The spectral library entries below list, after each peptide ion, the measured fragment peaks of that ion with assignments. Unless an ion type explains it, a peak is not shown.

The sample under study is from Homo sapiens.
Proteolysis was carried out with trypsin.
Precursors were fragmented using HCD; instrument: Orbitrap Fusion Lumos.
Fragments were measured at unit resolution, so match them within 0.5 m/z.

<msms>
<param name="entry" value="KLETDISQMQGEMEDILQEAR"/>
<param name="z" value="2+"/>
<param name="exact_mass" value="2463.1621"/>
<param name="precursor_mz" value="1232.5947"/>
<masses>246.08 343.14 371.42 375.31 503.30 587.26 729.47 844.33 1046.48 1104.62 1223.62 1290.71 1291.66 1418.62 1419.66 1549.63 1550.63 1677.56 1764.77 1765.82</masses>
<heights>42.33 27.57 25.99 38.01 42.26 28.40 32.44 24.60 25.47 37.72 36.43 100.00 66.29 74.50 42.68 59.96 58.45 25.94 48.23 48.09</heights>
<label>"y2" "a3" "b3" "y3" "y4" "b5" "y6" "y7" "b9" "y9" "prec-H2O²⁺" "y11" "y11 iso1" "y12" "y12 iso1" "y13" "y13 iso1" "y14" "y15" "y15 iso1"</label>
</msms>
How sure: high, 99%

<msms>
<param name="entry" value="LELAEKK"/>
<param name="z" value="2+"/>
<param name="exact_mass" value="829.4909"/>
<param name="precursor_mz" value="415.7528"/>
<masses>129.16 147.11 215.20 243.16 257.19 258.15 275.28 350.41 359.38 386.28 404.31 475.38 476.43 570.44 571.43 588.39 589.39 699.48 717.44 718.42</masses>
<heights>75.98 15.16 100.00 66.50 7.83 15.11 42.99 12.83 5.15 12.01 10.54 35.77 8.51 5.21 6.63 94.68 41.65 11.52 41.92 19.80</heights>
<label>"y1-H2O" "y1" "a2" "b2" "y2-H2O" "y2-NH3" "y2" "y6-H2O²⁺" "y6²⁺" "y3-H2O" "y3" "y4" "y4 iso1" "y5-H2O" "y5-NH3" "y5" "y5 iso1" "y6-H2O" "y6" "y6 iso1"</label>
</msms>
How sure: fairly high, 90%

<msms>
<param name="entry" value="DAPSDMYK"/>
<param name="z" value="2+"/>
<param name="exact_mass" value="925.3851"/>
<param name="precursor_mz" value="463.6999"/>
<masses>129.19 136.15 147.15 159.14 187.15 310.19 370.87 441.29 556.29 643.30 644.26 740.32 741.36</masses>
<heights>24.33 36.89 25.59 78.86 18.36 15.19 100.00 17.91 13.73 51.03 17.09 49.71 24.22</heights>
<label>"y1-H2O" "imm(Y)" "y1" "a2" "b2" "y2" "y6²⁺" "y3" "y4" "y5" "y5 iso1" "y6" "y6 iso1"</label>
</msms>
How sure: high, 99%